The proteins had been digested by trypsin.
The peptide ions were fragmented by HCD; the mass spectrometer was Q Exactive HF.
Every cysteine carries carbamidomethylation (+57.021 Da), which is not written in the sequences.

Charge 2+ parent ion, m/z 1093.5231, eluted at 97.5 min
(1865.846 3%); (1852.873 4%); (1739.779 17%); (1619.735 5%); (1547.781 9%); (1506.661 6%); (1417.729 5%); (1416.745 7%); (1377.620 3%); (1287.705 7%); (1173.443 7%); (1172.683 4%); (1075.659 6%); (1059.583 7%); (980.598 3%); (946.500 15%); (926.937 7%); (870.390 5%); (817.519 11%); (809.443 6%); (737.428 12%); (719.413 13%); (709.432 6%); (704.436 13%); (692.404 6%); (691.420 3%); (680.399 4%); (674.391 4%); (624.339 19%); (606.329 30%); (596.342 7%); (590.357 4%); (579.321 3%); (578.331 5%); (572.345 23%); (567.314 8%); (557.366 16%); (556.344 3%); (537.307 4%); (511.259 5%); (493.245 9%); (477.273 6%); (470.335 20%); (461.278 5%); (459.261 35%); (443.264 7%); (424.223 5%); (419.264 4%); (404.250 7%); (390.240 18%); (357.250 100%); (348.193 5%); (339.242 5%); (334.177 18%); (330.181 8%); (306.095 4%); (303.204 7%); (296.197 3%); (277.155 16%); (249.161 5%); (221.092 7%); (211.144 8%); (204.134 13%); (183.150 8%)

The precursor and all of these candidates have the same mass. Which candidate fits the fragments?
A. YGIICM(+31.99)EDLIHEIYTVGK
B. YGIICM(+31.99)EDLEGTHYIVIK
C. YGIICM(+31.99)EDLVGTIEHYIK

Answer: A (YGIICM(+31.99)EDLIHEIYTVGK).

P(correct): 90%
Identified fragments: 204.134: y2 | 221.092: b2 | 303.204: y3 | 334.177: b3 | 404.250: y4 | 477.273: internal-IYTV | 567.314: y5 | 578.331: y10-NH3++ | 680.399: y6 | 809.443: y7 | 870.390: y14++ | 926.937: y15++ | 946.500: y8 | 1059.583: y9 | 1172.683: y10 | 1287.705: y11 | 1377.620: b11 | 1416.745: y12 | 1506.661: b12 | 1619.735: b13 | 1739.779: y14 | 1852.873: y15 | 1865.846: b15-H2O